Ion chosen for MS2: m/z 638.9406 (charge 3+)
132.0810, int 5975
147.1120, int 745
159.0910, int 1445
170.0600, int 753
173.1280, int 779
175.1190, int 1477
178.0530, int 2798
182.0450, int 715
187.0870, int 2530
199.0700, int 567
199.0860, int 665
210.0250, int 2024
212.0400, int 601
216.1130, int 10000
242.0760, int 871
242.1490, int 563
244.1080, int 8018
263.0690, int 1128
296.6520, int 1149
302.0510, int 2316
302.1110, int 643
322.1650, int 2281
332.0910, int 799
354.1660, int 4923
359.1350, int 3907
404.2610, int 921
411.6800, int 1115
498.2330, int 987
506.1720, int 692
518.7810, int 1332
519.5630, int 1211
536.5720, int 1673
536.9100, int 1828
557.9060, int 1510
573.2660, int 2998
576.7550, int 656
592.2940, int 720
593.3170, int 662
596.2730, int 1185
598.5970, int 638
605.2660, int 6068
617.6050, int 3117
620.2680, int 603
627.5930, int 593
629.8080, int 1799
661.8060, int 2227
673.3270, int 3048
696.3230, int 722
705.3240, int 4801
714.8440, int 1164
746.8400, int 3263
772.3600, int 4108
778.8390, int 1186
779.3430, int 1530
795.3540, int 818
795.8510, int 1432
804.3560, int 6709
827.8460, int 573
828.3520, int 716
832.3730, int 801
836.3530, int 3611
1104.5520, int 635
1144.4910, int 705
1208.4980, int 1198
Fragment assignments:
  175.1190 y1
  592.2940 y5
  296.6520 y5++
  354.1660 y6++
  411.6800 y7++
  576.7550 y10++
  605.2660 y11++
  661.8060 y12++
  705.3240 y13++
  778.8390 y14++
  519.5630 y14+++
  836.3530 y15++
  557.9060 y15+++
  244.1080 b2
  359.1350 b3
  506.1720 b4
  1208.4980 b11
  322.1650 y6-CH4SO++
  573.2660 y11-CH4SO++
  629.8080 y12-CH4SO++
  673.3270 y13-CH4SO++
  696.3230 y13-H2O++
  746.8400 y14-CH4SO++
  804.3560 y15-CH4SO++
  827.8460 y15-NH3++
  1144.4910 b11-CH4SO
  216.1130 a2
  617.6050 p-CH4SO+++
  263.0690 internal DM[+15.9949]
  302.1110 internal WD
  159.0910 W immonium
  779.3430 y14++ isotope
  828.3520 y15-NH3++ isotope
Candidate: GWDM[+15.9949]SLGSKDDDRGM[+15.9949]GR - very high
Modifications: oxidation on M4 and oxidation on M15
Chemical formula: C75H119N25O30S2
Explained intensity: 67%
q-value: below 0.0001
Order not shown by the fragments: G1-W2, S8-D10, R13-G16

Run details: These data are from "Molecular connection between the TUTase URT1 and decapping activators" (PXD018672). This sample is of Arabidopsis thaliana origin. The proteins had been digested by trypsin.